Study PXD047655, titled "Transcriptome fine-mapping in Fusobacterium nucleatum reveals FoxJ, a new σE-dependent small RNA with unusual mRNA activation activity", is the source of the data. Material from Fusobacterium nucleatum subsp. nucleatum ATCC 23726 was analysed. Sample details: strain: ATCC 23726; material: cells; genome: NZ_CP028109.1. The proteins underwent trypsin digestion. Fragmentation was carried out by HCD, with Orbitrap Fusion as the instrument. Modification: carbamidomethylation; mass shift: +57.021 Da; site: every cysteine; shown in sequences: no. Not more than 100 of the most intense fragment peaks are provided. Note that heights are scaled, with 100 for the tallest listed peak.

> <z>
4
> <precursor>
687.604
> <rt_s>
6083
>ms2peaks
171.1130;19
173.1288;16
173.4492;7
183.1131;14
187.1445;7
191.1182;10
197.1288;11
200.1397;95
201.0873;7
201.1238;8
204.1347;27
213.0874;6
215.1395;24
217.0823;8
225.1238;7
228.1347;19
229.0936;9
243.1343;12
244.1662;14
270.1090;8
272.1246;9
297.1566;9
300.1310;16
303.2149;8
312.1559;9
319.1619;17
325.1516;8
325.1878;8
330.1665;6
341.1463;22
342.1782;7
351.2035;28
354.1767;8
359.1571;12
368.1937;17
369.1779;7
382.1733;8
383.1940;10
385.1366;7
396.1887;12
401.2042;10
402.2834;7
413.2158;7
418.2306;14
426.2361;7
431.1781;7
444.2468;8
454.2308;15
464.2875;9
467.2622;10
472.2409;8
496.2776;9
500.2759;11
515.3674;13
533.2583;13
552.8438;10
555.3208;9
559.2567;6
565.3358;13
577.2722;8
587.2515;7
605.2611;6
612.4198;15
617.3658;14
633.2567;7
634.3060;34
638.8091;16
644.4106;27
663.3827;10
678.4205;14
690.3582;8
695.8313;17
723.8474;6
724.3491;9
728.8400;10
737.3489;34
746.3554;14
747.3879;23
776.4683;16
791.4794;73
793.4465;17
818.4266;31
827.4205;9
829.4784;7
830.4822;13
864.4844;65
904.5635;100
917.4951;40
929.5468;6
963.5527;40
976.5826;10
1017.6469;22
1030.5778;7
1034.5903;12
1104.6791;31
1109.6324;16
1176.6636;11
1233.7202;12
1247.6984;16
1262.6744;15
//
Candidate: NIPNGVAHIHSTFNNTIVAITDVDGK
Posterior probability: 90%
Theoretical neutral mass: 2746.4038 Da | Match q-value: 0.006 | Precursor neutral mass: 2746.387 Da | Residues the ladder does not order: N1-I2, N4-T16, G25-K26
Fragment matches: 200.1397 [a2]; 917.4951 [y9]; 634.3060 [y6]; 818.4266 [y8]; 204.1347 [y2]; 747.3879 [y7]; 228.1347 [b2]; 368.1937 [int PNGV]; 319.1619 [y3]; 418.2306 [y4]; 533.2583 [y5]; 401.2042 [y4-17]; 272.1246 [int VDG]; 312.1559 [int ITD-18]; 325.1878 [b3]; 342.1782 [int NGVA]; 431.1781 [int TDVD]; 1030.5778 [y10]; 330.1665 [int ITD]